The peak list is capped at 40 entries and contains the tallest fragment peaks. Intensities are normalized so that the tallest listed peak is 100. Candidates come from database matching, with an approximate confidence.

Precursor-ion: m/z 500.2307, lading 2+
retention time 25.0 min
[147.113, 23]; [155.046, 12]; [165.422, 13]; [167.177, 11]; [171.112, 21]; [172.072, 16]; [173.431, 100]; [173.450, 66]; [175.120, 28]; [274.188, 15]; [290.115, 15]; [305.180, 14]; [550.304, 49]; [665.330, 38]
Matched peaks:
  175.120 y1
  274.188 y2
  550.304 y4
  665.330 y5
  172.072 b2
  155.046 b2-NH3
First choice: GNYDEFVR
How sure: high, 99%
Theoretical neutral mass: 998.4458 Da | Explained intensity: 37% | Bonds covered: 5 of 7 | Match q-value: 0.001 | Protein: ABC-type transport system, ATP-binding protein (CD630_07850, Q189Y0) | Organism: Clostridioides difficile | Neutral mass: 998.447 Da | Residues whose order the peaks leave open: G1-N2, E5-F6

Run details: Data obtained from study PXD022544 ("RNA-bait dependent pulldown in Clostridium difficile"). Source species: Clostridioides difficile 630. Sample details: strain: 630; material: cell lysate; extract: RNA-bait pull-down eluate (streptavidin beads). Protease for the digest: trypsin. MS2 spectra: HCD, acquired on Orbitrap Fusion.